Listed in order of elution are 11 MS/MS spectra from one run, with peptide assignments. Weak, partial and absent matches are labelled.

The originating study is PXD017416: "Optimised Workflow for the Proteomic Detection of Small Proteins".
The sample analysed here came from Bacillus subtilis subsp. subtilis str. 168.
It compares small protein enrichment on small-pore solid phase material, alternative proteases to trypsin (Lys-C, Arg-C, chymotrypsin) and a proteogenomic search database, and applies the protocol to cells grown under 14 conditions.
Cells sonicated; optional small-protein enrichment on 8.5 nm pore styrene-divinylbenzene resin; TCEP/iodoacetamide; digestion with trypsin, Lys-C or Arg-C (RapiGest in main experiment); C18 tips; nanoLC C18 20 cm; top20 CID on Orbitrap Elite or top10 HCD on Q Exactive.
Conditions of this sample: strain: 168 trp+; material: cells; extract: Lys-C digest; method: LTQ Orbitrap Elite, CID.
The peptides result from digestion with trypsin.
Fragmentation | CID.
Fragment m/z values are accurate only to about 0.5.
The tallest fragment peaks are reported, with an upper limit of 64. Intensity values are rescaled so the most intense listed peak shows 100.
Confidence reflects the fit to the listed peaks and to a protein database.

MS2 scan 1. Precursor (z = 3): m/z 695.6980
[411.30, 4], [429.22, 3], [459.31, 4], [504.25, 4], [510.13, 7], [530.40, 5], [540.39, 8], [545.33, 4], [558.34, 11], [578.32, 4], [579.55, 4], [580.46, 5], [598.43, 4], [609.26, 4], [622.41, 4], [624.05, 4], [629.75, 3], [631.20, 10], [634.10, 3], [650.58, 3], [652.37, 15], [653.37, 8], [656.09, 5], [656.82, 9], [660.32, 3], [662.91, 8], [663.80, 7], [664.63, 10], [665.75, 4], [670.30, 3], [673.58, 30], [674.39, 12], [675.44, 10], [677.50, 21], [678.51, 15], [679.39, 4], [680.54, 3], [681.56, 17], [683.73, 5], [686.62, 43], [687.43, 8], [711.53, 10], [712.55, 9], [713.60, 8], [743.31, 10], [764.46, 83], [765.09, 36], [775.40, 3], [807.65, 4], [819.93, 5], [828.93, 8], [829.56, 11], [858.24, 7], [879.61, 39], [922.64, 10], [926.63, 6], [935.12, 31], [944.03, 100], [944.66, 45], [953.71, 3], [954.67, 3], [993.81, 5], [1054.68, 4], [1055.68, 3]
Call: VVETEPGIK[+43.0058]GDTASGGTKPAK
Confidence: 0.85
Protein's organism: Bacillus subtilis
Peaks accounted for:
| m/z | ion |
|---|---|
| 944.03 | y19^2 |
| 764.46 | y16^2 |
| 879.61 | y18^2 |
| 558.34 | b5 |
| 631.20 | y13^2 |
| 743.31 | b15^2 |
| 828.93 | y17^2 |
| 545.33 | y12^2 |
| 459.31 | y10^2 |
| 429.22 | b4 |

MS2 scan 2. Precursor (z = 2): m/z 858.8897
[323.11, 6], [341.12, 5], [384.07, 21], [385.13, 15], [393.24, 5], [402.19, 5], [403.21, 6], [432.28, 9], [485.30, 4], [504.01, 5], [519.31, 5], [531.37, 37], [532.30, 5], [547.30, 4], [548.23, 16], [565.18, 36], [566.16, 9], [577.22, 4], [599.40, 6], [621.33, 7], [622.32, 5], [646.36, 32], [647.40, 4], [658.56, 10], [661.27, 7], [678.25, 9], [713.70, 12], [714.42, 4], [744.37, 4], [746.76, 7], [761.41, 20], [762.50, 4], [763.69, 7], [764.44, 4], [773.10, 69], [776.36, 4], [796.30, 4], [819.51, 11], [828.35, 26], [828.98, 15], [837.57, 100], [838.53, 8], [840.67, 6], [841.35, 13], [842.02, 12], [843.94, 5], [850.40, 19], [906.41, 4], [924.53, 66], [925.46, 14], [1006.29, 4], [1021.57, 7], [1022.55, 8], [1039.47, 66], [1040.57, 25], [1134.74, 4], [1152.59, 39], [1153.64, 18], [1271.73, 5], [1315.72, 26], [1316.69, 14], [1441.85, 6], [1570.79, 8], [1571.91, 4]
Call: [+43.0058]-ETQYIDYDDVREK
Confidence: 0.85
Protein's organism: Bacillus subtilis
Peaks accounted for:
| m/z | ion |
|---|---|
| 773.10 | y12^2 |
| 1039.47 | y8 |
| 924.53 | y7 |
| 1152.59 | y9 |
| 531.37 | y4 |
| 565.18 | b4 |
| 646.36 | y5 |
| 1315.72 | y10 |
| 1040.57 | y8 13C |
| 384.07 | b3-H2O |
| 761.41 | y6 |
| 1153.64 | y9 13C |
| 548.23 | b4-NH3 |
| 1316.69 | y10 13C |
| 925.46 | y7 13C |
| 658.56 | y10^2 |
| 432.28 | y3 |
| 678.25 | b5 |
| 566.16 | b4 13C |
| 1022.55 | y8-NH3 |
| 1570.79 | b12 |
| 661.27 | b5-NH3 |
| 1021.57 | y8-H2O |
| 402.19 | b3 |
| 532.30 | y4 13C |
| 547.30 | b4-H2O |
| 647.40 | y5 13C |
| 906.41 | y7-H2O |
| 1571.91 | b12 13C |
| 744.37 | y6-NH3 |
| 762.50 | y6 13C |
| 776.36 | b6-NH3 |

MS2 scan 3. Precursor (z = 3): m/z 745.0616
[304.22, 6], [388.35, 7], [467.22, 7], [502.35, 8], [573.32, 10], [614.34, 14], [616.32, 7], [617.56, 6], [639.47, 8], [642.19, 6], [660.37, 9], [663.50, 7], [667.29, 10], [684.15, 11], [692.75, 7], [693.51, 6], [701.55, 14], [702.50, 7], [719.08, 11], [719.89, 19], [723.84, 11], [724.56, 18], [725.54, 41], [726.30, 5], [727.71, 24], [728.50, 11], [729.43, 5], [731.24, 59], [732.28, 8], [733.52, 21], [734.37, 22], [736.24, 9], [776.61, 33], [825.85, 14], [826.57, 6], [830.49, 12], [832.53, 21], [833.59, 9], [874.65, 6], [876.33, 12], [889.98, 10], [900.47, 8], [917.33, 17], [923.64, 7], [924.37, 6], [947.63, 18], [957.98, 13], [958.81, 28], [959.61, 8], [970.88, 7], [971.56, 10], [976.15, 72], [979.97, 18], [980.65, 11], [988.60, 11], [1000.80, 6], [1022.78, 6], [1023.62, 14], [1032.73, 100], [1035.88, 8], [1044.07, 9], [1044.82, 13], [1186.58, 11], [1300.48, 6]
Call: KFPVLNTSIDDK[+43.0058]TDEVIQK
Confidence: 0.30
Peaks accounted for:
| m/z | ion |
|---|---|
| 731.24 | y6 |
| 832.53 | y7 |
| 979.97 | b17^2 or y17^2 |
| 701.55 | b12^2 |
| 833.59 | y7 13C |
| 1044.07 | b18^2 or y18-H2O^2 |
| 502.35 | y8^2 |
| 732.28 | y6 13C |
| 923.64 | b16^2 |
| 388.35 | y3 |
| 616.32 | y5 |
| 1000.80 | b9 |

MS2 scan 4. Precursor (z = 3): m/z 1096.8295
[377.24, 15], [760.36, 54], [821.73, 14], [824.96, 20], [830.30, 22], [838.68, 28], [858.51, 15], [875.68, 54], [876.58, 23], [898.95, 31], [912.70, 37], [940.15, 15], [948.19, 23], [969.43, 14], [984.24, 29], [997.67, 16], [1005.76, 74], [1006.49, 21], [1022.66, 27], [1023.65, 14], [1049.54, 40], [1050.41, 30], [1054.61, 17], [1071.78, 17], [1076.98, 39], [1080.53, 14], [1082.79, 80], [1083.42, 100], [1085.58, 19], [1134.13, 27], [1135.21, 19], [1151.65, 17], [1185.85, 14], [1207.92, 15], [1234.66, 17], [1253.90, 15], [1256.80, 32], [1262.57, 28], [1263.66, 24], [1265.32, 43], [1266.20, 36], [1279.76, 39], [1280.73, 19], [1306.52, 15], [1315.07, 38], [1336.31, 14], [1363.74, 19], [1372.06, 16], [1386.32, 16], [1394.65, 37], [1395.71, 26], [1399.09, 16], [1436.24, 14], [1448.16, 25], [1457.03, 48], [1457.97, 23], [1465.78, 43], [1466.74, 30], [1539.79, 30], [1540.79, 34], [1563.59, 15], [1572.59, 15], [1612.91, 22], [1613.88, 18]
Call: no reliable match

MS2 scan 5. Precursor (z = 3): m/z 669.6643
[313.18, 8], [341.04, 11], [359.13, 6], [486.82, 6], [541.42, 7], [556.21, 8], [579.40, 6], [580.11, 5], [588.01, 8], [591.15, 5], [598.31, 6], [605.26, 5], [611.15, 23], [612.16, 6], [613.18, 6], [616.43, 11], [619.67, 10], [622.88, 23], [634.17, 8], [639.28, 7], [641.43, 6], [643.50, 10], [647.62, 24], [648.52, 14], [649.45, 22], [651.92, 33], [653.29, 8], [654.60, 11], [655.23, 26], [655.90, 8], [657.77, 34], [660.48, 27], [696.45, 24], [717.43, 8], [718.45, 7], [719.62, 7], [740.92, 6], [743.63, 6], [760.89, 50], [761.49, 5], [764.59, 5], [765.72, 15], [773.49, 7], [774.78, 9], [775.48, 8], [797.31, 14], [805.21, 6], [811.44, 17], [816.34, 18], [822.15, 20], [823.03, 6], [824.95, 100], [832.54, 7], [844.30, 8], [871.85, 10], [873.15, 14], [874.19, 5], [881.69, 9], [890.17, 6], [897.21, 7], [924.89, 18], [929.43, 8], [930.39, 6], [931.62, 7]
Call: [+43.0058]-DSLQEFSNANRLDLVDK
Confidence: 0.85
Protein's organism: Bacillus subtilis
Peaks accounted for:
| m/z | ion |
|---|---|
| 824.95 | y14^2 |
| 760.89 | y13^2 |
| 696.45 | y12^2 |
| 622.88 | y11^2 |
| 924.89 | y16^2 |
| 616.43 | b5 |
| 881.69 | y15^2 |
| 653.29 | b11^2 |
| 486.82 | y8^2 |
| 359.13 | b3 |
| 579.40 | y10^2 |
| 598.31 | b5-H2O |

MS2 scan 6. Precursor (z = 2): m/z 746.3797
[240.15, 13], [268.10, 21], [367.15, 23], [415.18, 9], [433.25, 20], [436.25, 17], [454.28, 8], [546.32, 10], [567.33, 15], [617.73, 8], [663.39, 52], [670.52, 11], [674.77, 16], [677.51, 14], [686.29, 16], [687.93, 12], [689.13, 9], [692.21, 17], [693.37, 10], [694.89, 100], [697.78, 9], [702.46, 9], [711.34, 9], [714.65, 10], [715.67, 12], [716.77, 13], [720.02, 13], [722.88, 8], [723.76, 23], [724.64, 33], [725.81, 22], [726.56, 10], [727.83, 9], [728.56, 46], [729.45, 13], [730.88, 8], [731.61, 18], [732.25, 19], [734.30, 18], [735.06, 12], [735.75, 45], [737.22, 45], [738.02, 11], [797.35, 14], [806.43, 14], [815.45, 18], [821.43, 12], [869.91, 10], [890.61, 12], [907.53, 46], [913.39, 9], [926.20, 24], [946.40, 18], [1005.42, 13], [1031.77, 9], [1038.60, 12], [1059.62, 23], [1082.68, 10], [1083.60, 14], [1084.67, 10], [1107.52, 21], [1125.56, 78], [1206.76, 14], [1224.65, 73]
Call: [+57.0215]-PLVSMTEMLNTAK
Confidence: 0.60
Peaks accounted for:
| m/z | ion |
|---|---|
| 1125.56 | y10 |
| 1224.65 | y11 |
| 907.53 | y8 |
| 737.22 | prec-H2O^2 |
| 367.15 | b3 |
| 1059.62 | b9 |
| 268.10 | b2 |
| 1107.52 | y10-H2O |
| 433.25 | y4 |
| 946.40 | b8 |
| 815.45 | b7 |
| 436.25 | b4-H2O |
| 686.29 | b6 |
| 567.33 | b5-H2O |
| 797.35 | b7-H2O |
| 806.43 | y7 |
| 677.51 | y6 |
| 240.15 | a2 |
| 1038.60 | y9 |
| 546.32 | y5 |
| 454.28 | b4 |

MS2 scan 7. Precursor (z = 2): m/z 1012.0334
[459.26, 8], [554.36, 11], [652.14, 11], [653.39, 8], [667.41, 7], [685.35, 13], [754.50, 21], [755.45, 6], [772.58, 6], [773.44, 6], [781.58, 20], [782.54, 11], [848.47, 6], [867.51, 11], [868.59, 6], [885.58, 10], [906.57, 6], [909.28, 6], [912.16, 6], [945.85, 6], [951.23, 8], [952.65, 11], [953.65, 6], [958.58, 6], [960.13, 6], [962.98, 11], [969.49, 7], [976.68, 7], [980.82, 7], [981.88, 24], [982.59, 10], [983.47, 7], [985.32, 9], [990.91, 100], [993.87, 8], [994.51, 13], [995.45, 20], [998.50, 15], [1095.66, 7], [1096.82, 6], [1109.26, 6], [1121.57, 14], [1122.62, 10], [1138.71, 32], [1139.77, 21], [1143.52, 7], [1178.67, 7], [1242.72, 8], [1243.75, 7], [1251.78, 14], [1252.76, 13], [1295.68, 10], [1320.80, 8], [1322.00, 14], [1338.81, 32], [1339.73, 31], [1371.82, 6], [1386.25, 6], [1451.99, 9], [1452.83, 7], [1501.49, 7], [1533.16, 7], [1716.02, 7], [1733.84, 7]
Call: no confident match

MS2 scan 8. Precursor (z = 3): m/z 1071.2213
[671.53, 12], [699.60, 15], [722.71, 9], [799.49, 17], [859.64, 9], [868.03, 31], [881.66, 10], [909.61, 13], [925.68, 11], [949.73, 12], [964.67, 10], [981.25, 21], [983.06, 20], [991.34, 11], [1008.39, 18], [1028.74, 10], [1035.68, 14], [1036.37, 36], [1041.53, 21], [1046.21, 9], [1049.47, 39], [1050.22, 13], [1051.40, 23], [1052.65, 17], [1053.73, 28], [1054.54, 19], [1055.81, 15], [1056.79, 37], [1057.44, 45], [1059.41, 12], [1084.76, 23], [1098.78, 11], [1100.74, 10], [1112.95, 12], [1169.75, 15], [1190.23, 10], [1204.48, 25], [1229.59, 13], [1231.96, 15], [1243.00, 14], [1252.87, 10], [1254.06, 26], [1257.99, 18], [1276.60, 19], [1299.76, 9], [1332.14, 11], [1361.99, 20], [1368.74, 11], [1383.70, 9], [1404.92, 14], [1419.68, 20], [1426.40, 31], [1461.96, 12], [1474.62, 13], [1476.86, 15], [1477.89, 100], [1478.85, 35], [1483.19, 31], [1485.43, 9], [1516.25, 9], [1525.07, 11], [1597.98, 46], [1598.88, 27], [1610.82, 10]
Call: no reliable match

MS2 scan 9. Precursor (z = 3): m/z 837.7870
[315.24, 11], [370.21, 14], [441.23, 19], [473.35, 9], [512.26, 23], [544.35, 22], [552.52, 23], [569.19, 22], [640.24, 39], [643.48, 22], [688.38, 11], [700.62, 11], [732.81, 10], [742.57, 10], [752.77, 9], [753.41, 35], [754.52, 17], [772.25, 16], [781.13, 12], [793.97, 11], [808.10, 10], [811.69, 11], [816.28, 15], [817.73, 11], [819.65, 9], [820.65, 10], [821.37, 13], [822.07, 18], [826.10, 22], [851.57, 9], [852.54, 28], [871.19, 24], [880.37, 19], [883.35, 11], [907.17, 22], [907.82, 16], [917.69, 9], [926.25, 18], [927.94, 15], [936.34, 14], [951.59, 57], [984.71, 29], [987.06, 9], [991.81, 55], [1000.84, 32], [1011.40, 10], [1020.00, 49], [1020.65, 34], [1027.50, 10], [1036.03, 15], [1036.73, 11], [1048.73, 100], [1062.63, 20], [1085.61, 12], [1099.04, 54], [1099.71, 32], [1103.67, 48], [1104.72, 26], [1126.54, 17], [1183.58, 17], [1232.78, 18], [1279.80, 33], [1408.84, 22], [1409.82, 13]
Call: [+43.0058]-GAVVAAGAIVVNDVEPYTVVAGTPAK
Confidence: 0.90
Protein's organism: Bacillus subtilis
Peaks accounted for:
| m/z | ion |
|---|---|
| 1048.73 | b22^2 |
| 951.59 | b11 |
| 991.81 | y20-H2O^2 |
| 1099.04 | b23^2 |
| 1020.00 | b21^2 |
| 1103.67 | y11 |
| 640.24 | b8 or b14^2 |
| 753.41 | b9 or b16^2 |
| 1279.80 | b14 |
| 1000.84 | y20^2 |
| 984.71 | b20^2 |
| 852.54 | b10 |
| 1104.72 | y11 13C |
| 552.52 | y11^2 |
| 512.26 | b6 |
| 643.48 | y7 |
| 826.10 | b17-H2O^2 |
| 544.35 | y6 |
| 569.19 | b7 |
| 1408.84 | b15 |
| 880.37 | y17^2 |
| 441.23 | b5 |
| 926.25 | b19-H2O^2 |
| 1232.78 | y12 |
| 1183.58 | b25^2 |
| 1036.03 | y21^2 |
| 370.21 | b4 |
| 1409.82 | b15 13C |
| 781.13 | y15^2 |
| 1085.61 | y11-H2O |
| 315.24 | y3 |
| 742.57 | y8 |
| 473.35 | y5 |

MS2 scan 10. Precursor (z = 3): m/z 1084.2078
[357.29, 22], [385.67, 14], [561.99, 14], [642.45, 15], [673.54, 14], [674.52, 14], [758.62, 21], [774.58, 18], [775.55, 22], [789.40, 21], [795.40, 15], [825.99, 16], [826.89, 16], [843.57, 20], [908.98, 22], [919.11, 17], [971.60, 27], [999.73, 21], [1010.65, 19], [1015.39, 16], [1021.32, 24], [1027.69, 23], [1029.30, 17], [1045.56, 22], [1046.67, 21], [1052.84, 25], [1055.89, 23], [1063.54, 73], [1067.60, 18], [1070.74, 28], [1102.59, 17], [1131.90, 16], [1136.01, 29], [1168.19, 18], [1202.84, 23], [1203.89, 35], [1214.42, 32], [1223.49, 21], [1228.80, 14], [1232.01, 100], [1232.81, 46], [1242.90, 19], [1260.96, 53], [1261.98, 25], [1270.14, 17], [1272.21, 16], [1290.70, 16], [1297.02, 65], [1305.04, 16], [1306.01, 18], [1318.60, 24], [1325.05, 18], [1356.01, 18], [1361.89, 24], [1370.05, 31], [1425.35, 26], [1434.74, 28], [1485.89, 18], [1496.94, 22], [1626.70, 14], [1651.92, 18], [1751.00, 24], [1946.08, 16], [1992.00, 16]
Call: [+43.0058]-EIVEQFGDDQLDAFVAGIGTGGTITGAGEVLK
Confidence: 0.40
Peaks accounted for:
| m/z | ion |
|---|---|
| 1232.01 | y26^2 |
| 1260.96 | y14 |
| 971.60 | y10-NH3 |
| 1261.98 | y14 13C |
| 1318.60 | b26^2 |
| 357.29 | a3 |
| 1045.56 | y11 |
| 789.40 | b6 |
| 774.58 | y8 |
| 1102.59 | y12 |
| 825.99 | b14^2 |
| 1305.04 | y27^2 |
| 1131.90 | b22^2 |
| 642.45 | b5 |
| 673.54 | y7 |

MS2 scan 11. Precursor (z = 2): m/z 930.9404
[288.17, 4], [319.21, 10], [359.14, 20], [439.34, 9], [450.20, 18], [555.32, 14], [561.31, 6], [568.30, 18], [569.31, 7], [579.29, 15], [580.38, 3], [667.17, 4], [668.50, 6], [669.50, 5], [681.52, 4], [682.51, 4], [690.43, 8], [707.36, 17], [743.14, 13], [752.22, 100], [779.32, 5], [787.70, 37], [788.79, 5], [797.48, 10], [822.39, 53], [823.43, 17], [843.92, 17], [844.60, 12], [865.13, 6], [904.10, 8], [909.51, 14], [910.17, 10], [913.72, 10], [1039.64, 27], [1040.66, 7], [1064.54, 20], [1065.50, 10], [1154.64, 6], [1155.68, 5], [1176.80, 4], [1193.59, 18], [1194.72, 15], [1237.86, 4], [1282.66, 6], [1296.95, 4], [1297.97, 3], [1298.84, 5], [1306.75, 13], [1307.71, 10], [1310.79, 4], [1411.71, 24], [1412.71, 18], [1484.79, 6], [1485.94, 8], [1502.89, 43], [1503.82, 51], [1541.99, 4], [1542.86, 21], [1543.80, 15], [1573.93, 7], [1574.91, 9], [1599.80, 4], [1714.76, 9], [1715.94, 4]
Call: [+43.0058]-MIAPVLEELDQEMGDK
Confidence: 0.90
Protein's organism: Bacillus subtilis
Peaks accounted for:
| m/z | ion |
|---|---|
| 752.22 | y13^2 |
| 822.39 | y7 |
| 1502.89 | y13 |
| 787.70 | y14^2 |
| 1039.64 | b9 |
| 1411.71 | b12 |
| 1542.86 | b13 |
| 359.14 | b3 |
| 1064.54 | y9 |
| 1412.71 | b12 13C |
| 450.20 | y4 |
| 1193.59 | y10 |
| 823.43 | y7 13C |
| 707.36 | y6 |
| 843.92 | y15^2 |
| 1543.80 | b13 13C |
| 579.29 | y5 |
| 1194.72 | y10 13C |
| 555.32 | b5 |
| 743.14 | y13-H2O^2 |
| 1306.75 | y11 |
| 319.21 | y3 |
| 797.48 | b7 |
| 1307.71 | y11 13C |
| 1065.50 | y9 13C |
| 1714.76 | b15 |
| 690.43 | y6-NH3 |
| 1040.66 | b9 13C |
| 1573.93 | y14 |
| 668.50 | b6 |
| 561.31 | y5-H2O |
| 1282.66 | b11 |
| 1154.64 | b10 |
| 1484.79 | y13-H2O |
| 1155.68 | b10 13C |
| 1715.94 | b15 13C |
| 288.17 | b2 |
| 1599.80 | b14 |
| 580.38 | y5 13C |